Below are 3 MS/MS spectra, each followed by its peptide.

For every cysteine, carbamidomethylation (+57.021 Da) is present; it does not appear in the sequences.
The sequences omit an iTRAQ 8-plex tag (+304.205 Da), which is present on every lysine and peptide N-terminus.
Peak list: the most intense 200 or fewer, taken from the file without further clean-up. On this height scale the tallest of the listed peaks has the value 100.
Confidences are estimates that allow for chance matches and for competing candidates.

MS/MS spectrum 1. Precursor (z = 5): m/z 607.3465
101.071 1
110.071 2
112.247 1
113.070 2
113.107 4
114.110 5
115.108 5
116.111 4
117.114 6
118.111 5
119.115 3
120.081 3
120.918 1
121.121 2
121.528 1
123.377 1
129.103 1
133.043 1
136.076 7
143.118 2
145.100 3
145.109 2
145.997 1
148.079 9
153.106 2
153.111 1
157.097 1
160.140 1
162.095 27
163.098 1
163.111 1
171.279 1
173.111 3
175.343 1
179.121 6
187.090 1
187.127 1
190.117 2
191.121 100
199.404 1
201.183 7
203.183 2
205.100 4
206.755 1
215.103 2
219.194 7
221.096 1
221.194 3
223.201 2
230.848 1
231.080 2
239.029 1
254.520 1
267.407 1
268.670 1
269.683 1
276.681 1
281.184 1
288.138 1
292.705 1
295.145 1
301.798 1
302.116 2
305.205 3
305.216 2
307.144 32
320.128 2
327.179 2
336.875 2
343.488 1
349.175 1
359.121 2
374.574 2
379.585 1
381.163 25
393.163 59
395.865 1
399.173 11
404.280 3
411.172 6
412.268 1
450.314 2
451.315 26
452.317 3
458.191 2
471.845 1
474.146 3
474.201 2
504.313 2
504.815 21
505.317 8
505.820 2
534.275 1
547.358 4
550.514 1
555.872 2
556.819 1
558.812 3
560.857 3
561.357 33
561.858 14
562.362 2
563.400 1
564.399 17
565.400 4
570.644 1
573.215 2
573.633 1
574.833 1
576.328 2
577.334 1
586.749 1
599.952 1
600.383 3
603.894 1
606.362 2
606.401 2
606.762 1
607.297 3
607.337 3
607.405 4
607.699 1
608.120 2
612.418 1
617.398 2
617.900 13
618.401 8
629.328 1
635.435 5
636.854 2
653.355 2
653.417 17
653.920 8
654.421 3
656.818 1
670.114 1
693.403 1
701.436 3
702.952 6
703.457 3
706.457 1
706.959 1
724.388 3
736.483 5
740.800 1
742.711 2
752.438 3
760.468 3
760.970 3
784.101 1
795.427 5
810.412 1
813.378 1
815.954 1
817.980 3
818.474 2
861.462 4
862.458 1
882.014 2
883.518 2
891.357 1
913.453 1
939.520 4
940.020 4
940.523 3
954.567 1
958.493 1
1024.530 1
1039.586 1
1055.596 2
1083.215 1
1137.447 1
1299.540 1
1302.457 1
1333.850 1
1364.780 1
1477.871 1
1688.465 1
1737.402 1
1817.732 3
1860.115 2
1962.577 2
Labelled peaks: 561.36 b(5)^2; 451.32 y(1); 504.82 b(4)^2; 564.40 y(2); 653.42 b(7)^2; 561.86 b(5)^2 iso1; 617.90 b(6)^2; 653.92 b(7)^2 iso1; 505.32 b(4)^2 iso1; 618.40 b(6)^2 iso1; 702.95 b(8)^2; 117.11 tag reporter; 736.48 y(4); 115.11 tag reporter; 118.11 tag reporter; 635.44 y(3); 114.11 tag reporter; 116.11 tag reporter; 939.52 b(12)^2; 113.11 tag reporter; 940.02 b(12)^2 iso1; 565.40 y(2) iso1; 119.12 tag reporter; 817.98 b(10)^2; 760.47 b(9)^2; 760.97 b(9)^2 iso1; 703.46 b(8)^2 iso1; 654.42 b(7)^2 iso2; 940.52 b(12)^2 iso2; 452.32 y(1) iso1; 474.15 int(DDQD); 404.28 b(1); 576.33 b(3); 121.12 tag reporter; 305.22 tag ion; 505.82 b(4)^2 iso2; 562.36 b(5)^2 iso2; 1055.60 y(7); 818.47 b(10)^2 iso1; 883.52 y(5); 359.12 int(DDQ); 320.13 int(TAM(ox)); 882.01 b(11)^2; 302.12 int(TAM(ox)-H2O); 458.19 int(VDDQ); 1039.59 b(14)^2; 101.07 imm Q; 577.33 b(3) iso1
Call: VGDKLIAVDDQDVTAM(ox)TAIK selected as M+1, secure, 99%

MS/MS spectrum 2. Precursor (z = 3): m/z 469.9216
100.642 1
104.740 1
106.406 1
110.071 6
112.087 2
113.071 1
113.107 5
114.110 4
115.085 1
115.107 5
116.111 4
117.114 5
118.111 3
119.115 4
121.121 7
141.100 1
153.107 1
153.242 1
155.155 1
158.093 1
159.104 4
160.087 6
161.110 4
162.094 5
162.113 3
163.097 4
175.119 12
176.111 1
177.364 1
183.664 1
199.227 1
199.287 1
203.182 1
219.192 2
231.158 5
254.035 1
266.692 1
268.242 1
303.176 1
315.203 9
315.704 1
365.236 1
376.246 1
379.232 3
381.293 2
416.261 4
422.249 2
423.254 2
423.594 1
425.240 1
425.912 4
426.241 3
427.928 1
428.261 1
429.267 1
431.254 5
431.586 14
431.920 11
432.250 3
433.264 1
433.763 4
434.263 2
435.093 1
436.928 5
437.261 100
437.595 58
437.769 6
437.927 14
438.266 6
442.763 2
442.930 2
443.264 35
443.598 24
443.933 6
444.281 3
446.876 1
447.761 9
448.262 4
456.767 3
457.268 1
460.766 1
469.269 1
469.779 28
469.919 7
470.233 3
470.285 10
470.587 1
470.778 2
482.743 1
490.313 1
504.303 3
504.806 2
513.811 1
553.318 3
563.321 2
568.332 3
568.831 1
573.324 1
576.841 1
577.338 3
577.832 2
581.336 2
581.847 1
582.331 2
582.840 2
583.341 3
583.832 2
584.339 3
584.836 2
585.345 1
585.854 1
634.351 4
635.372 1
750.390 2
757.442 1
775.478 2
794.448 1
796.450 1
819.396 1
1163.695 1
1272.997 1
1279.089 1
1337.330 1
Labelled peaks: 437.26 precursor-H3PO4^3; 437.60 precursor-H3PO4^3 iso1; 437.93 precursor-H3PO4^3 iso2; 175.12 y(1); 315.20 b(3)-H3PO4^2; 447.76 b(5)-H3PO4^2; 121.12 tag reporter; 469.92 precursor^3; 438.27 precursor-H3PO4^3 iso3; 110.07 imm H; 231.16 b(1)^2; 113.11 tag reporter; 117.11 tag reporter; 115.11 tag reporter; 119.12 tag reporter; 114.11 tag reporter; 116.11 tag reporter; 416.26 y(3); 448.26 b(5)-H3PO4^2 iso1; 568.33 b(7)-H3PO4^2; 504.30 b(6)-H3PO4^2; 118.11 tag reporter; 379.23 b(4)-H3PO4^2; 553.32 y(4); 750.39 y(6)-H3PO4; 112.09 imm R-NH3; 504.81 b(6)-H3PO4^2 iso1; 315.70 b(3)-H3PO4^2 iso1; 303.18 y(2); 568.83 b(7)-H3PO4^2 iso1; 158.09 y(1)-NH3; 425.24 y(7)-H3PO4^2
Call: RVS(ph)QHLQR, secure, 99%

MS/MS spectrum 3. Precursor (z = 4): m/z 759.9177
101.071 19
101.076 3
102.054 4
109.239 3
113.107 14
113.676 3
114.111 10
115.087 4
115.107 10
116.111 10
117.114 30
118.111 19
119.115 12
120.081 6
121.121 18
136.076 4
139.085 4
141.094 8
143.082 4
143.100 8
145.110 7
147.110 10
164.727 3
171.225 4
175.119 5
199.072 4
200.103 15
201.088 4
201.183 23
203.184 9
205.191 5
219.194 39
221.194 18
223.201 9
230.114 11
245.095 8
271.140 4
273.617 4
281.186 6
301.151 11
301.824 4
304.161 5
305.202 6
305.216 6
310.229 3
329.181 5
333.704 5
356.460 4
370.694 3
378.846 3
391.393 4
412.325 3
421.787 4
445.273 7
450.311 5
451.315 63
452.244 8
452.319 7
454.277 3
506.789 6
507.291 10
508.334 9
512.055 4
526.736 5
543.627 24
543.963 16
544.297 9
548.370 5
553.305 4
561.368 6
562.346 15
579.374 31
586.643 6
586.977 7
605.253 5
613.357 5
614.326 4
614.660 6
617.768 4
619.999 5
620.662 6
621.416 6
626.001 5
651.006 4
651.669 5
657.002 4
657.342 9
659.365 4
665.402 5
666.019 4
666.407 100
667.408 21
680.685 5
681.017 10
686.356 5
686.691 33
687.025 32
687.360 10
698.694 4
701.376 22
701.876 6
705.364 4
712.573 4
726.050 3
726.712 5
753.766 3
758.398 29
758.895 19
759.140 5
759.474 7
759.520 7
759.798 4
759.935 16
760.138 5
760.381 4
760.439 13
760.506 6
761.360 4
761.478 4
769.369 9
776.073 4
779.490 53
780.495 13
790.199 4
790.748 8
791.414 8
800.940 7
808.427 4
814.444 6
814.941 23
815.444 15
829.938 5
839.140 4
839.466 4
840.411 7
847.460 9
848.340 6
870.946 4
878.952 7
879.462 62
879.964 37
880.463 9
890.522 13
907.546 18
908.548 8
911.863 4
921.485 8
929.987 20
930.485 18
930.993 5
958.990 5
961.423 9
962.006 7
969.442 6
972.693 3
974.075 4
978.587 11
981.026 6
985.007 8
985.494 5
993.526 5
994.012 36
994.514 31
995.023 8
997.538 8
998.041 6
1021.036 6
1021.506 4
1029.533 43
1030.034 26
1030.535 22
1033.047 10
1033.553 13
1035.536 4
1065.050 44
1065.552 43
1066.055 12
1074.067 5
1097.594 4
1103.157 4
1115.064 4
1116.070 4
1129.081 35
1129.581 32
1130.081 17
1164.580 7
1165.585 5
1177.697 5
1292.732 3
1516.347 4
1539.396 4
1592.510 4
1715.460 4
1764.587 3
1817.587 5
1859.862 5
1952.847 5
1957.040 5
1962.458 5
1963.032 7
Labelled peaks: 666.41 y(3); 451.32 y(1); 879.46 b(10)^2; 779.49 y(4); 1065.05 b(14)^2; 1029.53 b(13)^2; 1065.55 b(14)^2 iso1; 879.96 b(10)^2 iso1; 994.01 b(12)^2; 1129.08 b(15)^2; 1129.58 b(15)^2 iso1; 579.37 y(2); 994.51 b(12)^2 iso1; 117.11 tag reporter; 1030.03 b(13)^2 iso1; 814.94 b(9)^2; 1030.54 b(13)^2 iso2; 701.38 b(7)^2; 667.41 y(3) iso1; 929.99 b(11)^2; 118.11 tag reporter; 101.07 imm Q; 121.12 tag reporter; 907.55 y(5); 930.49 b(11)^2 iso1; 1130.08 b(15)^2 iso2; 815.44 b(9)^2 iso1; 200.10 int(QA); 562.35 y(2)-NH3; 113.11 tag reporter; 780.50 y(4) iso1; 890.52 y(5)-NH3; 1066.06 b(14)^2 iso2; 119.12 tag reporter; 978.59 y(6); 301.15 int(TQA); 230.11 int(TQ); 116.11 tag reporter; 114.11 tag reporter; 115.11 tag reporter; 769.37 b(4); 880.46 b(10)^2 iso2; 985.01 b(12)-H2O^2; 995.02 b(12)^2 iso2; 452.24 b(1); 908.55 y(5) iso1; 445.27 y(5)-H2O^2; 840.41 b(5); 452.32 y(1) iso1; 701.88 b(7)^2 iso1; 969.44 b(6); 561.37 y(2)-H2O; 305.22 tag ion; 930.99 b(11)^2 iso2; 333.70 y(3)^2; 329.18 int(QLS); 985.49 b(12)-NH3^2; 271.14 int(QAA); 115.09 int(AA-CO); 102.05 imm E; 705.36 b(4)-CH4SO; 761.48 y(4)-H2O; 143.08 int(AA); 870.95 b(10)-NH3^2; 201.09 int(EA); 454.28 y(5)^2
Call: M(ox)TSEAEKNLETQAAQLSQK selected as M+1, secure, 99%

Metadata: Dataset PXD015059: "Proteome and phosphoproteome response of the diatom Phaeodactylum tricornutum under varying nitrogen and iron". The biological source of the sample is Phaeodactylum tricornutum. Acquired on LTQ Orbitrap Velos.